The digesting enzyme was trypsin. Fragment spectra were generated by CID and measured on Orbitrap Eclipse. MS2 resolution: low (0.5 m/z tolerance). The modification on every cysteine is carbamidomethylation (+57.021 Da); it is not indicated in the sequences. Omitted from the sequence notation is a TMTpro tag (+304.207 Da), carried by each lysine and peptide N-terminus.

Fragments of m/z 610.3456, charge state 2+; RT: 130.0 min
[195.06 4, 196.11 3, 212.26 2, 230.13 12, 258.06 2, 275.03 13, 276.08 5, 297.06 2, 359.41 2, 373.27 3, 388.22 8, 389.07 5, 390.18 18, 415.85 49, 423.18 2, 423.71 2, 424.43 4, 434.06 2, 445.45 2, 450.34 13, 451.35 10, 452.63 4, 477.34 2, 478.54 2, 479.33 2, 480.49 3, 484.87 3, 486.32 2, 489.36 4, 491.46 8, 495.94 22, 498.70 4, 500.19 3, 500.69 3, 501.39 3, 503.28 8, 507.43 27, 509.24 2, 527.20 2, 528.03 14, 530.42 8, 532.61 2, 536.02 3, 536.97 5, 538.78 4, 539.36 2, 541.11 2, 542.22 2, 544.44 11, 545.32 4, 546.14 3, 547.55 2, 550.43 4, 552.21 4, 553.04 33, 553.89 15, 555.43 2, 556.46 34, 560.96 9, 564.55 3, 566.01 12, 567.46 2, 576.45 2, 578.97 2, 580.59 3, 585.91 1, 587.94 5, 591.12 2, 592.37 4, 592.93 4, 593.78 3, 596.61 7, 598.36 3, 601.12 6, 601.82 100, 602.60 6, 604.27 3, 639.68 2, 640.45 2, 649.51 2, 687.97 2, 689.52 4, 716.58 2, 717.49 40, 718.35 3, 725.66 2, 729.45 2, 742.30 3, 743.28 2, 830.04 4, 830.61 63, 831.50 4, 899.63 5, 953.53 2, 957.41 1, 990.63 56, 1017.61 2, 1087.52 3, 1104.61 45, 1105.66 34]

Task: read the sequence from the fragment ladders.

Precursor (2+) at m/z 610.3456: neutral mass 1218.677 Da.

y ions in order from the C-terminus, measured from water plus a proton (19.018):
y2 230.13: +211.11 = possibly N + P
y3 390.18: +160.05 = C(+57.02)
y4 503.28: +113.10 = L/I
MH+ exceeds the last y ion by 716.40, corresponding to a gap (residues unknown)

b series read N-terminus first; origin at a proton (1.007):
b1 491.46: +490.45 = W with the terminal +304.21
b3 717.49: +226.03 = possibly E + P, or L/I + L/I
b4 830.61: +113.12 = L/I
b5 990.63: +160.02 = C(+57.02)
b6 1104.61: +113.98 = N
Subtracting water and the last b ion from MH+: 97.06 = P

So far the sequence reads W[226.03]LCNP, with masses in place of the unread parts. Each L may be isoleucine.

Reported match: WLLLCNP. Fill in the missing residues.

226.03 = LL (calculated 226.168)
The peptide's calculated mass is 1218.676 Da.

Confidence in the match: 99%
Fragment matches:
y2: 230.13
y3: 390.18
y4-NH3: 486.32
b1: 491.46
y4: 503.28
a2: 576.45
y5-H2O: 598.36
p-H2O(2+): 601.82
a3: 689.52
b3: 717.49
b3 13C: 718.35
b4: 830.61
b4 13C: 831.50
b5: 990.63
b6: 1104.61
b6 13C: 1105.66